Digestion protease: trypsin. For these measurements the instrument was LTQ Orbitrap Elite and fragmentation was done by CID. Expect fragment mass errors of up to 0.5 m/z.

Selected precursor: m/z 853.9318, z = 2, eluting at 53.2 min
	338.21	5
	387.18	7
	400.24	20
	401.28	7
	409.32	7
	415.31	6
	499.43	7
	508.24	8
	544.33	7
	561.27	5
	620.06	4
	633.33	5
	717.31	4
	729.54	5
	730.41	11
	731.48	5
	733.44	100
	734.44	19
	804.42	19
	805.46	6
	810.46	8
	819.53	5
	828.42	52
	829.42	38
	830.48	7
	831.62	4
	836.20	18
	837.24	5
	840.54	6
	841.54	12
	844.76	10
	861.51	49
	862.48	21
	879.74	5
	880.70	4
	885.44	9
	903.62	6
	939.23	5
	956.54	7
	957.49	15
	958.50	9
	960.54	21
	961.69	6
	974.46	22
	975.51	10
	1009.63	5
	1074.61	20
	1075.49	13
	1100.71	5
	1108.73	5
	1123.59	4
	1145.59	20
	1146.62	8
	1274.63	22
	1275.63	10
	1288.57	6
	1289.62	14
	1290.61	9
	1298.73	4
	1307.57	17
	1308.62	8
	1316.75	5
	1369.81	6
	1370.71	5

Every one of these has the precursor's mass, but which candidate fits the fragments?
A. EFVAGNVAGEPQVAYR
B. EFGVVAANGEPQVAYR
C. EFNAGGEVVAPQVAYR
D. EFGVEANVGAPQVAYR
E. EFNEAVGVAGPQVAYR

Selected: D, EFGVEANVGAPQVAYR. Matches (b and y ions) = 9 for A, 9 for B, 10 for C, 15 for D and 10 for E.

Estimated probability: 99%
Marked peaks: [(338.21, "y2+"), (409.32, "y3+"), (508.24, "y4+"), (733.44, "y6+"), (804.42, "y7+"), (861.51, "y8+"), (960.54, "y9+"), (1074.61, "y10+"), (1145.59, "y11+"), (1274.63, "y12+"), (633.33, "b6+"), (974.46, "b10+"), (1298.73, "b13+"), (1369.81, "b14+"), (415.31, "b4-H2O+"), (544.33, "b5-H2O+"), (730.41, "b7-NH3+"), (828.42, "b8-H2O+"), (885.44, "b9-H2O+"), (956.54, "b10-H2O+"), (957.49, "b10-NH3+"), (844.76, "precursor-H2O++"), (731.48, "b7-NH3+ isotope"), (734.44, "y6+ isotope"), (805.46, "y7+ isotope"), (862.48, "y8+ isotope"), (958.50, "b10-NH3+ isotope"), (961.69, "y9+ isotope"), (975.51, "b10+ isotope"), (1075.49, "y10+ isotope"), (1146.62, "y11+ isotope"), (1275.63, "y12+ isotope"), (1370.71, "b14+ isotope")]